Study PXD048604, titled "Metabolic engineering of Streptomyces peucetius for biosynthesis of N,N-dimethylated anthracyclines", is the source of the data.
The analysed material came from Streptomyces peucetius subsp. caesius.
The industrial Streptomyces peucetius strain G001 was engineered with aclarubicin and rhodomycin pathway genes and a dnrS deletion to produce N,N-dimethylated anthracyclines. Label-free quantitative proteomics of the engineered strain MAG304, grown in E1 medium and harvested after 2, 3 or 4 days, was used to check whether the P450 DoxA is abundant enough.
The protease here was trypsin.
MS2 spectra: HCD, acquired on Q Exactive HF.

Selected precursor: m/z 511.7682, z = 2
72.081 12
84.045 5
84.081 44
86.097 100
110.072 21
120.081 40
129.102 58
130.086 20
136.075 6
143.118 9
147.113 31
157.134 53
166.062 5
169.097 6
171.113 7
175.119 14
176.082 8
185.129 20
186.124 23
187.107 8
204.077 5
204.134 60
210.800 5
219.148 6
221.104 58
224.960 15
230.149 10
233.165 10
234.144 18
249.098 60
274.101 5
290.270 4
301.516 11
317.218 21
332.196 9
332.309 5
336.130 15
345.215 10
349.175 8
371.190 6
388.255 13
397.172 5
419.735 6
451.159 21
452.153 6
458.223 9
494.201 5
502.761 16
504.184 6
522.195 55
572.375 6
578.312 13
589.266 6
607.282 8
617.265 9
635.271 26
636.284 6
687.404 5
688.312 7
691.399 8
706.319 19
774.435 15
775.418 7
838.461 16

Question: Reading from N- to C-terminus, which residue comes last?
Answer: K, lysine.

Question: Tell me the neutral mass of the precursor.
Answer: 1021.522 Da; that is (m/z − 1.00728) times 2.

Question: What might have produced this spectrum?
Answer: [-17.0265]-QHSDALAIGK
Confidence in the match: secure, 99%

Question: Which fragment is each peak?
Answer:
y_1+: 147.113
y_2+: 204.134
y_3+: 317.218
y_4+: 388.255
y_6+: 572.375
y_7+: 687.404
y_8+: 774.435
b_2+: 249.098
b_3+: 336.130
b_4+: 451.159
b_5+: 522.195
b_7+: 706.319
y_1-H2O+: 129.102
y_1-NH3+: 130.086
y_2-H2O+: 186.124
y_2-NH3+: 187.107
b_5-H2O+: 504.184
b_6-H2O+: 617.265
a_1+: 84.045
a_2+: 221.104
a_5+: 494.201
parent-H2O++: 502.761
internal IG-CO: 143.118
internal IG: 171.113
internal SDA: 274.101
internal DALA: 371.190
imm K-NH3: 84.081
imm L/I: 86.097
imm H: 110.072
Another precursor seems to contribute: AIFLTKDSK/2 at m/z 511.80, with b_2+ 185.129, y_2+ 234.144, b_3+ 332.196, y_5+ 578.312, y_6+ 691.399, y_7+ 838.461